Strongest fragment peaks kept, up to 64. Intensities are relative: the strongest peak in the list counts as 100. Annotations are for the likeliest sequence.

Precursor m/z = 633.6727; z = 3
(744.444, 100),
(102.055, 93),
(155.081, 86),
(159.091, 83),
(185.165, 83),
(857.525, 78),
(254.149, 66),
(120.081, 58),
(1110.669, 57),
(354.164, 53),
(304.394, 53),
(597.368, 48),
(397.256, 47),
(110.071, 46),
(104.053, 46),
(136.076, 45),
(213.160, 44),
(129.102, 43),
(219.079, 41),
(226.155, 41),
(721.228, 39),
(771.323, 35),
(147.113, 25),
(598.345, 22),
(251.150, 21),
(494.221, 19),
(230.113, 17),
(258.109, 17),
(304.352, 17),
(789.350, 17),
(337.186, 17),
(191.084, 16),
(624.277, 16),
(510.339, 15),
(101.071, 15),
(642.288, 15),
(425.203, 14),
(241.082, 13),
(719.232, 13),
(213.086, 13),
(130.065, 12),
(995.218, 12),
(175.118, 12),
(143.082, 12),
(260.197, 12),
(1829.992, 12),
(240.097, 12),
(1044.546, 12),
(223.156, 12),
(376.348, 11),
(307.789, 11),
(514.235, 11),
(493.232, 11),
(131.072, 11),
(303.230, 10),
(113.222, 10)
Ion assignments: 744.444 -> y6+ | 102.055 -> E immonium | 155.081 -> int(PG) | 185.165 -> int(VL-CO) | 857.525 -> y7+ | 254.149 -> int(PGV) | 120.081 -> F immonium | 1110.669 -> y10+ | 354.164 -> b3-NH3+ | 597.368 -> y5+ | 397.256 -> y3+ | 110.071 -> H immonium | 104.053 -> M immonium | 213.160 -> int(VL) | 129.102 -> y1-H2O+ | 219.079 -> int(SM) | 147.113 -> y1+ | 251.150 -> int(LH) | 230.113 -> a2+ | 258.109 -> b2+ | 789.350 -> b7+ | 191.084 -> int(SM-CO) | 510.339 -> y4+ | 101.071 -> a1+ | 642.288 -> b6-H2O+ | 425.203 -> b4-NH3+ | 241.082 -> b2-NH3+ | 260.197 -> y2+ | 240.097 -> b2-H2O+ | 223.156 -> int(LH-CO)
Candidate sequences:
1. QEIASMEPGVLFSLHLK (0.99)
Modified residues: none; Molecular formula: C86H139N21O25S; Matched intensity: 68%; Bond coverage: 9 of 16; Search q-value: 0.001; Protein match: EF-hand domain-containing protein (PCOR1329_LOCUS35103, A0ABN9T379); Measured neutral mass: 1897.996 Da

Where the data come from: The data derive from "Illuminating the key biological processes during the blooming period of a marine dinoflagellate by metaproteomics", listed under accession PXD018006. The sample was taken from Prorocentrum donghaiense. Sample conditions: material: cells (field phytoplankton); setting: coastal sea, dinoflagellate bloom area; extract: tryptic peptides, high-pH reversed-phase fraction. Enzyme used for proteolysis: trypsin. The fragmentation method was HCD, and the measurements were made on Q Exactive HF.